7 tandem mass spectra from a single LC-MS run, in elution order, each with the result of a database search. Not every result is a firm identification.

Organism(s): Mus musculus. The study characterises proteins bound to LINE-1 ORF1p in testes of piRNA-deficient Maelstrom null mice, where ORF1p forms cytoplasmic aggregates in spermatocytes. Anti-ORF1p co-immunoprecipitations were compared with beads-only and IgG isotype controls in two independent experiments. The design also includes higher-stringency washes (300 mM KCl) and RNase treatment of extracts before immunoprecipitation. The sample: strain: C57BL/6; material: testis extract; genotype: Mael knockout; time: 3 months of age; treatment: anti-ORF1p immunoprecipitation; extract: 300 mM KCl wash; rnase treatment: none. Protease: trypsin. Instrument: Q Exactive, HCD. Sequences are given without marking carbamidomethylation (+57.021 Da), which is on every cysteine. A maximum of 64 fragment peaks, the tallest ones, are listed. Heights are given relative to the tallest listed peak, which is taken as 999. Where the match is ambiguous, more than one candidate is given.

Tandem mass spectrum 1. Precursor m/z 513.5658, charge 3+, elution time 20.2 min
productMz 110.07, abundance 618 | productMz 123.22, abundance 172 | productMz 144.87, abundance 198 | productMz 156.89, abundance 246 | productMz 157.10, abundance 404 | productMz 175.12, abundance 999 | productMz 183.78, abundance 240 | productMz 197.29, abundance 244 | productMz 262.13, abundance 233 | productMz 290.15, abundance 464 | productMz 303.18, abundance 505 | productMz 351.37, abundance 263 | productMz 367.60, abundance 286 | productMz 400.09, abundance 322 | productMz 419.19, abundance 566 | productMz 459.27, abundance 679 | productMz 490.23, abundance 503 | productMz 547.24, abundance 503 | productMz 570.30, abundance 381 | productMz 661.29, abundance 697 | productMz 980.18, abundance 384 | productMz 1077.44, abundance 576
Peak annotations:
175.12: y1
290.15: y2
419.19: y3
490.23: y4
547.24: y5
661.29: y6
1077.44: y10
157.10: b2
110.07: Imm-H
Top hit: VGPAHSEAENGAEDR
Match confidence: 99%
Mods: none
Mass error: -0.1 ppm
Backbone bonds with an ion: 8 of 14
Order not shown by the fragments: V1-G2, P3-H5, S6-E9

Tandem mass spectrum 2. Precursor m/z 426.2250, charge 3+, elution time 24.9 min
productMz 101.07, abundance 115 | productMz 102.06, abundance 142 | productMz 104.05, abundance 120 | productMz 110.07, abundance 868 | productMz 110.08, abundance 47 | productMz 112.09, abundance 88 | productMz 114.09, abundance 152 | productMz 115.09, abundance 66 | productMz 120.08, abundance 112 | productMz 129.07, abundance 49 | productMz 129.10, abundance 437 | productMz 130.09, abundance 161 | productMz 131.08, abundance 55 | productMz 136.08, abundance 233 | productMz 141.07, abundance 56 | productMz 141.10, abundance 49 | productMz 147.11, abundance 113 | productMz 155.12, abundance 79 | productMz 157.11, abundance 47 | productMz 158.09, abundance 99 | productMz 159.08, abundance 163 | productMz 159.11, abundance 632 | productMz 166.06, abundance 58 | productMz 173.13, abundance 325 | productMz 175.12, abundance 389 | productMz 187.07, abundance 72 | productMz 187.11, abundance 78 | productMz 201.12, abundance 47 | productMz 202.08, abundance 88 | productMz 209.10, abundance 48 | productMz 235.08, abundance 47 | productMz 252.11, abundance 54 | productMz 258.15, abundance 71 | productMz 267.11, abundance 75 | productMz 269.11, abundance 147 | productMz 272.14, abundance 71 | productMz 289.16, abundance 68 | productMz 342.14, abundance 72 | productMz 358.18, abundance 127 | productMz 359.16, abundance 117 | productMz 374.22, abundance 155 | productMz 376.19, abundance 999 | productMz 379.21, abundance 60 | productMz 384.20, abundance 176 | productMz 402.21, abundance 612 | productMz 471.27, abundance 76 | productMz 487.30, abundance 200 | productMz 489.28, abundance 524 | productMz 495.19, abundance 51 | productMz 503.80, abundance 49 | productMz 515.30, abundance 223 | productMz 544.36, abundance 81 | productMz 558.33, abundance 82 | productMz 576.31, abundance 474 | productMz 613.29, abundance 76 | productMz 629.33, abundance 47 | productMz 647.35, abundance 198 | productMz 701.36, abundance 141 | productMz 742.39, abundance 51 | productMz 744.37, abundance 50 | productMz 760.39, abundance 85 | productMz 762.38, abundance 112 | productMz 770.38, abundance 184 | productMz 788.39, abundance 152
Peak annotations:
175.12: y1
289.16: y2
376.19: y3
489.28: y4
576.31: y5
647.35: y6
762.38: y7
402.21: b4
515.30: b5
701.36: b7
788.39: b8
157.11: y1-H2O
158.09: y1-NH3
272.14: y2-NH3
358.18: y3-H2O
359.16: y3-NH3
471.27: y4-H2O
629.33: y6-H2O
744.37: y7-H2O
384.20: b4-H2O
613.29: b6-NH3
770.38: b8-H2O
374.22: a4
487.30: a5
760.39: a8
131.08: int GT-CO
141.07: int GT-H2O
159.08: int GT
187.07: int DA
202.08: int SN
112.09: Imm-R-NH3
Top hit: RSGTIDASISNR
Match confidence: 99%
Mods: none
Mass error: +0.0 ppm
Backbone bonds with an ion: 8 of 11
Order not shown by the fragments: R1-T4

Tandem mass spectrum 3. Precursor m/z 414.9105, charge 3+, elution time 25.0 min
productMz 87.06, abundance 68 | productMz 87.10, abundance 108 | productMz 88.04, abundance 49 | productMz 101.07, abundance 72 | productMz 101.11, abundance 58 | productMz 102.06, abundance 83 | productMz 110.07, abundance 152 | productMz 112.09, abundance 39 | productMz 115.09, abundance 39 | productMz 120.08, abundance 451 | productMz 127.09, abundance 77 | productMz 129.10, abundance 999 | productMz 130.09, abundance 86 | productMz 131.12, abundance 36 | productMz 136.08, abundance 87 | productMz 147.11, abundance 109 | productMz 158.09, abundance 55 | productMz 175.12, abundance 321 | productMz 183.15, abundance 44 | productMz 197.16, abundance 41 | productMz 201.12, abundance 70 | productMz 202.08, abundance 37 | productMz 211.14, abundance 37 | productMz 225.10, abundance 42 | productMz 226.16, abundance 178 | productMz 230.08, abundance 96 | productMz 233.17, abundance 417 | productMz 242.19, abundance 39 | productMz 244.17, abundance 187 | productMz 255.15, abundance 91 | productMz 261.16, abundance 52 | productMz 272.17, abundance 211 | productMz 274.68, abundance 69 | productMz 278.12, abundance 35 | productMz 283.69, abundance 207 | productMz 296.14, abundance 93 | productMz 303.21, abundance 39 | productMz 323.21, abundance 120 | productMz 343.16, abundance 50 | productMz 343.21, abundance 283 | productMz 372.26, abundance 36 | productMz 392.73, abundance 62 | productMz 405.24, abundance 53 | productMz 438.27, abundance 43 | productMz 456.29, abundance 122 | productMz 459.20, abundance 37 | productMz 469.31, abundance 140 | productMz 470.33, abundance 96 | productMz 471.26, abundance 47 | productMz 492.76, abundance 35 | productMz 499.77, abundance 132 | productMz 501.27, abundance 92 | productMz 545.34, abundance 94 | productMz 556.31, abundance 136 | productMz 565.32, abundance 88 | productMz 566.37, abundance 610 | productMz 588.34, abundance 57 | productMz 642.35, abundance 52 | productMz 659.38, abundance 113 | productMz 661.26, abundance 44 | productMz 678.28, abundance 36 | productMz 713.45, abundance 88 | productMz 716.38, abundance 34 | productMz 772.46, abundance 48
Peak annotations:
147.11: y1
303.21: y2
545.34: y4
659.38: y5
772.46: y6
501.27: y8++
565.32: y9++
242.19: b2
471.26: b4
129.10: y1-H2O
130.09: y1-NH3
642.35: y5-NH3
492.76: y8-NH3++
556.31: y9-H2O++
87.06: Imm-N
88.04: Imm-D
101.11: Imm-K
102.06: Imm-E
112.09: Imm-R-NH3
Top hit: LKNDLNELRK
Match confidence: 90%
Mods: none
Mass error: +0.4 ppm
Backbone bonds with an ion: 7 of 9
Order not shown by the fragments: N3-D4, E7-L8

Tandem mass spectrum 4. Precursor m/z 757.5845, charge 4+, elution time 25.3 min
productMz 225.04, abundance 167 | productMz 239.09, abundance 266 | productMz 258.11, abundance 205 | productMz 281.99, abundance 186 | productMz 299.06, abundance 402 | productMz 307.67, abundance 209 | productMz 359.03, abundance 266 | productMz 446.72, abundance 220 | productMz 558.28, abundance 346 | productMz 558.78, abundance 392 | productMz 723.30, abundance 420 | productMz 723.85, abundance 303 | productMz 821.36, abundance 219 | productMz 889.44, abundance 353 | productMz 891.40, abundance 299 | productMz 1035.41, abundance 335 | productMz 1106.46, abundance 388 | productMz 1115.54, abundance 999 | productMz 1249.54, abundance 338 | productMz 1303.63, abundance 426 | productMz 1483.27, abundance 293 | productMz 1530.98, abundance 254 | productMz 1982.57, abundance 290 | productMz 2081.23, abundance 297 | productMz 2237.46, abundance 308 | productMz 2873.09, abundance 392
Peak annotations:
889.44: y8
1115.54: y10
558.28: y10++
1303.63: y12
1035.41: b9
1106.46: b10
258.11: b3-H2O
558.78: y10++ iso1
Top hit: SSTEDRTEEAAACSSAASTPEGNKQGTER
Match confidence: 60%

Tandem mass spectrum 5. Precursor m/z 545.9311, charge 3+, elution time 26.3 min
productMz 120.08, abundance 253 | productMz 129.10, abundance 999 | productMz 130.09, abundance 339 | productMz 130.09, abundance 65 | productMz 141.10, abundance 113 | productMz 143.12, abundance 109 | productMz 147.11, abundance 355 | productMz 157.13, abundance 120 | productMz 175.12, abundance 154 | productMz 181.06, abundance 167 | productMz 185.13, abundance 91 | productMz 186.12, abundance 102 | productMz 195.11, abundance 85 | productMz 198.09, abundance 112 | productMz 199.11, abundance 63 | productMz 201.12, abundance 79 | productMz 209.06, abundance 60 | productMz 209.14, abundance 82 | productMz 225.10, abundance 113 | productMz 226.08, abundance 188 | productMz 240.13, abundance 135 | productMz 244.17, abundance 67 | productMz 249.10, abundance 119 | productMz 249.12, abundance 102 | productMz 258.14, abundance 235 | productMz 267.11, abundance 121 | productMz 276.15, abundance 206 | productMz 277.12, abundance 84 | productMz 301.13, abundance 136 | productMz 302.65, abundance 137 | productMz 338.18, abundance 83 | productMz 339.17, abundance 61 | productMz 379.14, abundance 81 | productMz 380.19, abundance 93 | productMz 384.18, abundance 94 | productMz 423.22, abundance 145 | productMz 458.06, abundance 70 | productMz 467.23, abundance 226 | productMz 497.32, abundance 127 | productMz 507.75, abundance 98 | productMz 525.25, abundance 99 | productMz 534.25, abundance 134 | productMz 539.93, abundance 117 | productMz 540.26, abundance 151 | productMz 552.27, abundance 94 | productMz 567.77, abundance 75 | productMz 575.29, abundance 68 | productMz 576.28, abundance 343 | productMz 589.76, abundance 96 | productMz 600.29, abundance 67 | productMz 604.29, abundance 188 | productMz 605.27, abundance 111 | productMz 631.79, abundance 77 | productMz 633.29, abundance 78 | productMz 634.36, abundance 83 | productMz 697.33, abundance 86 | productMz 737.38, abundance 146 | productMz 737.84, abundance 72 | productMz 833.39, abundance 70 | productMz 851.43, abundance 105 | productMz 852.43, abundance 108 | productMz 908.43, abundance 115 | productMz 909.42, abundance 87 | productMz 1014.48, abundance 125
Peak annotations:
147.11: y1
276.15: y2
423.22: y3
552.27: y4
737.38: y6
851.43: y7
1014.48: y8
507.75: y8++
576.28: y9++
697.33: y11++
129.10: y1-H2O
130.09: y1-NH3
258.14: y2-H2O
534.25: y4-H2O
567.77: y9-NH3++
631.79: y10-H2O++
225.10: b2-H2O
226.08: b2-NH3
338.18: b3-H2O
339.17: b3-NH3
467.23: b4-H2O
604.29: b5-H2O
605.27: b5-NH3
302.65: b5-H2O++
384.18: b6-H2O++
539.93: precursor-H2O+++
540.26: precursor-NH3+++
186.12: int GK
249.10: int EH-H2O
249.12: int EF-CO
267.11: int EH
277.12: int EF
301.13: int HY
380.19: int LEH
120.08: Imm-F
852.43: y7 iso1
Top hit: QNLEHYNGKEFEK
Match confidence: 99%
Mods: none
Mass error: +1.6 ppm
Backbone bonds with an ion: 9 of 12
Order not shown by the fragments: Q1-N2, L3-E4, G8-K9

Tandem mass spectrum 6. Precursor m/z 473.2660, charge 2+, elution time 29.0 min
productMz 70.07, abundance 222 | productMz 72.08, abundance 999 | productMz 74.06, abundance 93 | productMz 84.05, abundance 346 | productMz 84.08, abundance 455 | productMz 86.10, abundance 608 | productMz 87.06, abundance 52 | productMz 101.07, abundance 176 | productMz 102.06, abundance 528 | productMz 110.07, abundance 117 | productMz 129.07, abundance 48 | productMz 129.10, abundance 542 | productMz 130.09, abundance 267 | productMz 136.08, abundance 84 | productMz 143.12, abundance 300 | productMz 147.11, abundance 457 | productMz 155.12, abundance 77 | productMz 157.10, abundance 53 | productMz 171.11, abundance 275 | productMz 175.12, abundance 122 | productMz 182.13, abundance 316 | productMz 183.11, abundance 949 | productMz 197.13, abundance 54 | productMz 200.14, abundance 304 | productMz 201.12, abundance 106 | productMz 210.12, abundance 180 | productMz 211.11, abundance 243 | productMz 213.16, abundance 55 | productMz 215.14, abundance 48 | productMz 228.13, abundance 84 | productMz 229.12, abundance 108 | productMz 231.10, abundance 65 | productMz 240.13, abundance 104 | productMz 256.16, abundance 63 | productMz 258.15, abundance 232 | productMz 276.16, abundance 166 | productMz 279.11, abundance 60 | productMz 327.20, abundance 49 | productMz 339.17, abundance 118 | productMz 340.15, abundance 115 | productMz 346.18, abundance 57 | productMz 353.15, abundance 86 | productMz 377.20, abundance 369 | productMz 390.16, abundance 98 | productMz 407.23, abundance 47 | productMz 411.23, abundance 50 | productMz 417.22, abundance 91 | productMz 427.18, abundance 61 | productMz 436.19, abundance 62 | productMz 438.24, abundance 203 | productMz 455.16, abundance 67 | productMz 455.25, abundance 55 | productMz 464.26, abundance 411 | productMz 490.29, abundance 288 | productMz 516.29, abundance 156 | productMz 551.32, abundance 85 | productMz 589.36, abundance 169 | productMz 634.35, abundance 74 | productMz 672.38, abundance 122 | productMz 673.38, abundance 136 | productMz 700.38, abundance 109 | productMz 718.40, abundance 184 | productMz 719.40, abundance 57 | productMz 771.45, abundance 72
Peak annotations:
147.11: y1
276.16: y2
377.20: y3
490.29: y4
589.36: y5
718.40: y6
228.13: b2
129.10: y1-H2O
130.09: y1-NH3
258.15: y2-H2O
700.38: y6-H2O
210.12: b2-H2O
211.11: b2-NH3
339.17: b3-H2O
340.15: b3-NH3
438.24: b4-H2O
551.32: b5-H2O
101.07: a1
200.14: a2
464.26: precursor-H2O++
197.13: int LT-H2O
201.12: int VE-CO
213.16: int VL
215.14: int LT
229.12: int VE
231.10: int TE
72.08: Imm-V
74.06: Imm-T
84.05: Imm-E-H2O
84.08: Imm-K-NH3
86.10: Imm-L/I
102.06: Imm-E
Top hit: QVEVLTEK
Match confidence: 99%
Mods: none
Mass error: -0.4 ppm
Backbone bonds with an ion: 6 of 7
Order not shown by the fragments: Q1-V2

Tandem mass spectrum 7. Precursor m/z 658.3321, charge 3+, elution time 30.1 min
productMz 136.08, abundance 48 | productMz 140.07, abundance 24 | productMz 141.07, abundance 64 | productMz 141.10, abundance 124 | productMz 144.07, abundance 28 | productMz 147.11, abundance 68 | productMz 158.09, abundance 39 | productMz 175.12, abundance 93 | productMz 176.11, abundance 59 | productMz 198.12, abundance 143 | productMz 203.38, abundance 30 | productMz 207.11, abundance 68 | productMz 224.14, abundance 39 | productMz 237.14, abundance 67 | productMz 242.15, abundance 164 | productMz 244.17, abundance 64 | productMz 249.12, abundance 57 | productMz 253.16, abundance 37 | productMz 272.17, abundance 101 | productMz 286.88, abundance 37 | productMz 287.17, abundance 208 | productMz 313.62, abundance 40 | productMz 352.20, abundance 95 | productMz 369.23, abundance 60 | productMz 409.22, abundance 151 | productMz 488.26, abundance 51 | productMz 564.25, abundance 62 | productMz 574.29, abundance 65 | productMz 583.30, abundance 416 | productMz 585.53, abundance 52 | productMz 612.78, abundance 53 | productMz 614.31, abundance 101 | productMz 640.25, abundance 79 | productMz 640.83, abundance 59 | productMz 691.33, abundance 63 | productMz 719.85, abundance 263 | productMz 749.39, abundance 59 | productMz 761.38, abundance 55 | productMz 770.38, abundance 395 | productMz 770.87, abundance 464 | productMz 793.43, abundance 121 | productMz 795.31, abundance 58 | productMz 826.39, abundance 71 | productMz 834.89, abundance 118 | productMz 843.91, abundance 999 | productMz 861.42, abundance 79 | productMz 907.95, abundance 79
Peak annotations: none made
Top hit: unassigned